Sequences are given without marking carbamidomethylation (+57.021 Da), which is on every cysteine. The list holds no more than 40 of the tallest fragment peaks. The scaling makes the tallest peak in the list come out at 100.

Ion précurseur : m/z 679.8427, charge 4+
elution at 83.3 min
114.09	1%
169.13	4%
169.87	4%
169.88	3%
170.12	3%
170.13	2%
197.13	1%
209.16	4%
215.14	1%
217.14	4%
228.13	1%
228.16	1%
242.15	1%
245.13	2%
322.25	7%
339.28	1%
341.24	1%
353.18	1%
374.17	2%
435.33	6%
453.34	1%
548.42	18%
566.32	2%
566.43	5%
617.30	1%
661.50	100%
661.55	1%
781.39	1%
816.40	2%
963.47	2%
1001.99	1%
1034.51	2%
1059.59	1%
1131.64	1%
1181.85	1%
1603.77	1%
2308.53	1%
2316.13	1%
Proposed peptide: LMEIQVNGGNVADK[+114.0429]VAFAQGHFEK
Conf.: probable, 90%
Lower-ranked matches: none
Elemental formula: C119H186N34O37S
Calculated mass: 2715.3439 Da
Precursor error: -0.8 ppm
Backbone bonds with an ion: 8 of 23
Termini: one end was not made by the enzyme
Residues the ladder does not order: L1-M2, I4-V6, N7-V11, A12-V15, A18-Q19, G20-K24
Labelled peaks: 217.14 a2; 245.13 b2; 374.17 b3; 617.30 y5; 781.39 y13^2+; 816.40 y7; 963.47 y8; 1001.99 y18^2+; 1034.51 y9

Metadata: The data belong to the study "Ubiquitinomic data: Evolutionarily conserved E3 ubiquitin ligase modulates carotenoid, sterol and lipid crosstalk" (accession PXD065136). Sampled organism(s): Phaffia rhodozyma. Cleavage enzyme: trypsin. Instrument: Q Exactive HF-X (fragmentation by HCD).